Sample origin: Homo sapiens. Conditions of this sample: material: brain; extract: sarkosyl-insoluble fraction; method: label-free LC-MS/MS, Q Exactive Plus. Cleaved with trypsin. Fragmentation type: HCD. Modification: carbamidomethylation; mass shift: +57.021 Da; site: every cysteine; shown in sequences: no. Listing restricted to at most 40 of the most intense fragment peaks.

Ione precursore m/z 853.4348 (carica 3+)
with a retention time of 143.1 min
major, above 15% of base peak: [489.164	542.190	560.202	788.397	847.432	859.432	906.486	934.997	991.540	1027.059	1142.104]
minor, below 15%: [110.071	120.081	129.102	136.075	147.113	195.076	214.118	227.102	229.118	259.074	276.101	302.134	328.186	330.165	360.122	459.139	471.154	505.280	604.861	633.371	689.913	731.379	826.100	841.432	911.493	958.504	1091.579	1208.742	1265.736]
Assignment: QM[Oxidation]TEAIGPSTIRDLAVAGPEMQVK
Posterior probability: 99%
Lower-ranked matches: none in contention
Error: -2.1 ppm
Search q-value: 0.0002
Protein: Major vault protein (MVP, Q14764)
Position in protein: 797-820
Organism: Homo sapiens
Order not fixed by the main ion series: Q1-M2, P8-A15, P19-E20, M21-V23
Fragment assignments: 147.11 is y(1), 505.28 is y(4), 731.38 is y(6), 788.40 is y(7), 859.43 is y(8), 958.50 is y(9), 906.49 is y(17)²⁺, 935.00 is y(18)²⁺, 991.54 is y(19)²⁺, 1027.06 is y(20)²⁺, 1091.58 is y(21)²⁺, 1142.10 is y(22)²⁺, 276.10 is b(2), 129.10 is y(1)-H2O, 259.07 is b(2)-NH3, 360.12 is b(3)-NH3, 489.16 is b(4)-NH3, 560.20 is b(5)-NH3, 847.43 is p-H2O³⁺, 227.10 is internal PE, 229.12 is internal DL, 302.13 is internal TEA